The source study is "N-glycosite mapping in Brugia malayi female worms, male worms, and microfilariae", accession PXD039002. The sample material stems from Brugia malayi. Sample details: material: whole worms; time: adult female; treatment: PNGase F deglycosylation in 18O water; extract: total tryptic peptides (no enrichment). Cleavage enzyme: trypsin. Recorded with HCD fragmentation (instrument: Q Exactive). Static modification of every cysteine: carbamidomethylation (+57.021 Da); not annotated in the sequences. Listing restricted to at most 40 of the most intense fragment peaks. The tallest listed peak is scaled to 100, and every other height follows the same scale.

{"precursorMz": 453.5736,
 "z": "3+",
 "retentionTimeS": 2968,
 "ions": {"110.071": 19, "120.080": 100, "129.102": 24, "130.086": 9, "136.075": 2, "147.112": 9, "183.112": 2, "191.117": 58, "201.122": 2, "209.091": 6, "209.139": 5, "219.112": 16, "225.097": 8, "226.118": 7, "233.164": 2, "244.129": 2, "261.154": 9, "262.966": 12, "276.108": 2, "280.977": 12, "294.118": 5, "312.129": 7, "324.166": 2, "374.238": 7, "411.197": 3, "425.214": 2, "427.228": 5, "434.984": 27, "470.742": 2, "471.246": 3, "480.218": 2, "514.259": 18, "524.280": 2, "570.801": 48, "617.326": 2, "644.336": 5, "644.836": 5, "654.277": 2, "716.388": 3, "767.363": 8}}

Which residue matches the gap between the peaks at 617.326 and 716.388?
Gap: 99.062 | Match: valine (V) | Residue mass: 99.068

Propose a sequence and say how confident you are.
1. AFLSSHVQDLNK (confidence 99%)

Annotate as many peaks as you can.
110.071 imm(H) | 120.080 imm(F) | 129.102 y1-H2O | 130.086 y1-NH3 | 147.112 y1 | 183.112 internal-LS-H2O | 191.117 a2 | 201.122 internal-LS | 219.112 b2 | 225.097 internal-SH | 244.129 y2-NH3 | 261.154 y2 | 294.118 internal-SSH-H2O | 312.129 internal-SSH | 324.166 internal-SHV | 374.238 y3 | 411.197 internal-SSHV | 425.214 internal-LSSH | 427.228 y7++ | 470.742 y8++ | 480.218 internal-HVQD | 514.259 y9++ | 570.801 y10++ | 617.326 y5 | 644.336 y11++ | 644.836 y11++ isotope | 716.388 y6